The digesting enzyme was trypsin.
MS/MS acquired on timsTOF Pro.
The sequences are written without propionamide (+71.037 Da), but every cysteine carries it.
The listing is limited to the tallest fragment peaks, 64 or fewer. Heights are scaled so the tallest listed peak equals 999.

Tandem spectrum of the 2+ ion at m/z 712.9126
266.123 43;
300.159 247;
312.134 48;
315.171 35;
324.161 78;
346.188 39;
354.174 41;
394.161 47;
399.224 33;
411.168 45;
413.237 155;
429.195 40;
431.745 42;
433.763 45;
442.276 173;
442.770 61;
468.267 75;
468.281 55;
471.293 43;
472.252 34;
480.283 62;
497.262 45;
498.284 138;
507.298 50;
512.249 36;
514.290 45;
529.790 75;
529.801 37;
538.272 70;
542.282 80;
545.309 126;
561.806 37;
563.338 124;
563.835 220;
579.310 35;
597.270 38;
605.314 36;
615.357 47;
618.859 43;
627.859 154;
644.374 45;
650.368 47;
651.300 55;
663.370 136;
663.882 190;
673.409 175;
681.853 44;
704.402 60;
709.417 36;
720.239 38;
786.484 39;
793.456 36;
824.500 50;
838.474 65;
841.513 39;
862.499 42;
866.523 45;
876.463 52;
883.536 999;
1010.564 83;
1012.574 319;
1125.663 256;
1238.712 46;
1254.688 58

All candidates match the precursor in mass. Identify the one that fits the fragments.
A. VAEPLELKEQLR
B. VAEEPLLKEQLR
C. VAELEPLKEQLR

C, which is VAELEPLKEQLR. Matched b and y ion counts: 9 for A, 10 for B and 14 for C.

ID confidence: high, 99%
Ions assigned: b3 = 300.159, b4 = 413.237, y7-NH3²⁺ = 433.763, y7²⁺ = 442.276, int(EPLK) = 468.281, y8-NH3²⁺ = 498.284, a5 = 514.290, b5 = 542.282, y4 = 545.309, y9²⁺ = 563.338, y10-H2O²⁺ = 618.859, y10²⁺ = 627.859, y11²⁺ = 663.370, y5 = 673.409, p-NH3²⁺ = 704.402, y6 = 786.484, b8-H2O = 862.499, y7-NH3 = 866.523, y7 = 883.536, y8 = 1012.574, y9 = 1125.663, y10 = 1254.688